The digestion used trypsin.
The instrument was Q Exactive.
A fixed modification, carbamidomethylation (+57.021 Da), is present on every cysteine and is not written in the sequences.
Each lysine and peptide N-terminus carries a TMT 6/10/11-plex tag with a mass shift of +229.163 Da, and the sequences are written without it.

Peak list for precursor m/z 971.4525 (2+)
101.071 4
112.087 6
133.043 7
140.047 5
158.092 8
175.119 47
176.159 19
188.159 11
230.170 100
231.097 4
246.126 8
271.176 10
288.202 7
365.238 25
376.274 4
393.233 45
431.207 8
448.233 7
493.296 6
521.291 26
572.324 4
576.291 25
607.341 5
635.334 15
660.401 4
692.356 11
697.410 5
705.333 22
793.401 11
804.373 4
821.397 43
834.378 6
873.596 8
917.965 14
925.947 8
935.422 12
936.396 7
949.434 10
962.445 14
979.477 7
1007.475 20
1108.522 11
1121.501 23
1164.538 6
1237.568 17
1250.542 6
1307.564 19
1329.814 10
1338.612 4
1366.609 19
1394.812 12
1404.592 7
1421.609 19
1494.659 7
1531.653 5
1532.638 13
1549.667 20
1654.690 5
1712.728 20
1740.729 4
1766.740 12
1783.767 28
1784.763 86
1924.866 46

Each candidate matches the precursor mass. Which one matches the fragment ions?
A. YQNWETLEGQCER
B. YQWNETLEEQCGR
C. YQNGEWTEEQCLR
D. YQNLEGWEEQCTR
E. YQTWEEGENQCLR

Final answer: C, YQNGEWTEEQCLR. Totals of matched b and y ions: 8 for A, 6 for B, 23 for C, 7 for D and 11 for E.

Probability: 99%
Explained peaks:
- 101.071: Imm-Q
- 112.087: Imm-R-NH3
- 133.043: Imm-C(cam)
- 158.092: y1-NH3
- 175.119: y1
- 230.170: intact tag
- 231.097: int. TE
- 271.176: y2-NH3
- 288.202: y2
- 365.238: a1
- 393.233: b1
- 431.207: y3-NH3
- 448.233: y3
- 493.296: a2
- 521.291: b2
- 576.291: y4
- 607.341: a3
- 635.334: b3
- 692.356: b4
- 705.333: y5
- 793.401: a5
- 804.373: b5-NH3
- 821.397: b5
- 834.378: y6
- 935.422: y7
- 962.445: precursor-H2O^2+
- 979.477: a6
- 1007.475: b6
- 1108.522: b7
- 1121.501: y8
- 1237.568: b8
- 1250.542: y9
- 1307.564: y10
- 1338.612: a9
- 1366.609: b9
- 1404.592: y11-NH3
- 1421.609: y11
- 1494.659: b10
- 1531.653: y12-H2O
- 1532.638: y12-NH3
- 1549.667: y12
- 1654.690: b11